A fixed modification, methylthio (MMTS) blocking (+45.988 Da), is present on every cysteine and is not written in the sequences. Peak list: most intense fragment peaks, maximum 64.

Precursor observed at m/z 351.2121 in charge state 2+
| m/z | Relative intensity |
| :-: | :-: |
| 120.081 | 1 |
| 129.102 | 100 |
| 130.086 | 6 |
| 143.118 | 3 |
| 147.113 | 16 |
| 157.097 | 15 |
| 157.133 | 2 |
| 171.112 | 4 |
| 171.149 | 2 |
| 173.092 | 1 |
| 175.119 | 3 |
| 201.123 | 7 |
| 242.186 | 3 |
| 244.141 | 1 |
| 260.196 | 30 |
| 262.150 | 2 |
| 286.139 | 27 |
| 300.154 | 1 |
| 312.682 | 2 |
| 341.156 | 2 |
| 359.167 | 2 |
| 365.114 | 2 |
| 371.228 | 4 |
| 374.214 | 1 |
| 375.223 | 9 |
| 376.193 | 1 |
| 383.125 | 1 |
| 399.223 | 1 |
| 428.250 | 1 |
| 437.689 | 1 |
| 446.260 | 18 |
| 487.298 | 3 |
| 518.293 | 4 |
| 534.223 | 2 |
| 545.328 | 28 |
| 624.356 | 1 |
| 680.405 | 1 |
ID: GVVADLK
Posterior probability: 99%
Other candidates: nothing close
PTMs: none
Formula: C31H56N8O10
Calculated mass: 700.4119 Da
Intensity explained: 85%
Cleavages seen: 5 of 6
Precursor neutral mass: 700.410 Da
Residues whose order the peaks leave open: G1-V2
Peak labels: 147.113 (y1) | 260.196 (y2) | 375.223 (y3) | 446.260 (y4) | 545.328 (y5) | 157.097 (b2) | 130.086 (y1-NH3) | 242.186 (y2-H2O) | 428.250 (y4-H2O) | 129.102 (a2) | 143.118 (internal-VA-CO) | 171.112 (internal-VA) | 286.139 (internal-VAD) | 300.154 (internal-ADL) | 399.223 (internal-VADL)

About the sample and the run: The sample originates from Marchantia polymorpha. The proteins had been digested by trypsin. Instrument = Orbitrap Exploris 480; fragmentation = HCD.